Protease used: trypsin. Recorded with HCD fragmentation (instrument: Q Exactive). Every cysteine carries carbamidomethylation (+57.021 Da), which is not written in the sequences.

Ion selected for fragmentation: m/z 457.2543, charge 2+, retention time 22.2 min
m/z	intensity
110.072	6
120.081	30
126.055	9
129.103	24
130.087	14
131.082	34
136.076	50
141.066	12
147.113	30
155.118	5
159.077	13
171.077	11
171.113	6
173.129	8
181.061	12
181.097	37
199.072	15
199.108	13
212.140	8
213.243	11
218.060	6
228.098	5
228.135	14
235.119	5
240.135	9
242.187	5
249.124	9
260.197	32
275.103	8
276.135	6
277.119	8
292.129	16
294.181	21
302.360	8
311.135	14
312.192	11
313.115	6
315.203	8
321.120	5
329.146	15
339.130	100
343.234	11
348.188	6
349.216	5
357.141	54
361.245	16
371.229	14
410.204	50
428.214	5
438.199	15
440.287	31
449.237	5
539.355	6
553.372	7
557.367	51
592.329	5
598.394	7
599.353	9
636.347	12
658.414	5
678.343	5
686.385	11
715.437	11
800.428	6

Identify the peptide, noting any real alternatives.
[-17.0265]-QSGTVPTLK (0.99)

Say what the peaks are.
339.130 = b4-H2O; 357.141 = b4; 557.367 = y5; 181.097 = PT-H2O internal; 131.082 = GT-CO internal; 260.197 = y2; 440.287 = y4-H2O; 147.113 = y1; 129.103 = y1-H2O; 294.181 = PTL-H2O internal; 361.245 = y3; 199.072 = b2; 438.199 = b5-H2O; 329.146 = a4; 130.087 = y1-NH3; 199.108 = PT internal; 159.077 = GT internal; 181.061 = b2-H2O; 141.066 = GT-H2O internal; 312.192 = PTL internal; 715.437 = y7; 171.077 = a2; 343.234 = y3-H2O; 539.355 = y5-H2O; 171.113 = PT-CO internal; 242.187 = y2-H2O; 658.414 = y6; 228.098 = a3; 349.216 = y7-H2O++

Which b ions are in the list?
b2 and b4.

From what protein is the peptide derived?
Lysosomal dipeptide transporter MFSD1 (C3928_03930, A0A2S6F3D6), residues 199 to 207 (other genes whose proteins hold it: 3).

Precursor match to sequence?
Since the calculated m/z is 457.2531, the error works out to +2.6 ppm.